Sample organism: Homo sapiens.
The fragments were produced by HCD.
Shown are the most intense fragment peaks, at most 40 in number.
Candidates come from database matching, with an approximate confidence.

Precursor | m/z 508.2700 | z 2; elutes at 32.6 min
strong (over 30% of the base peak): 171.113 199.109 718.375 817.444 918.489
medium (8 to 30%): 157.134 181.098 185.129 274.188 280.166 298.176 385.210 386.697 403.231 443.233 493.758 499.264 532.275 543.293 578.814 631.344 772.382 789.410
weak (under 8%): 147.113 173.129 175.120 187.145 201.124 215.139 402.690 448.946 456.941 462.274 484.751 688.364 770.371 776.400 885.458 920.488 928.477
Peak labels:
- 175.12: y1+ +R
- 274.19: y2+ +V
- 403.23: y3+ +E
- 532.28: y4+ +E
- 631.34: y5+ +V
- 718.38: y6+ +S
- 817.44: y7+ +V
- 918.49: y8+ +T
- 199.11: b2+ +PT
- 298.18: b3+ +V
- 385.21: b4+ +S
- 181.10: b2-H2O+
- 280.17: b3-H2O+
- 171.11: a2+
- 173.13: internal TV-CO
- 201.12: internal TV
Hits:
1. PTVSVEEVR, 0.90
Monoisotopic mass: 1014.5346 Da
Precursor mass error: -9.0 ppm
From protein: Glutathione peroxidase 7 (GPX7, Q96SL4)
Position in protein: 161-169
Measured neutral mass: 1014.525 Da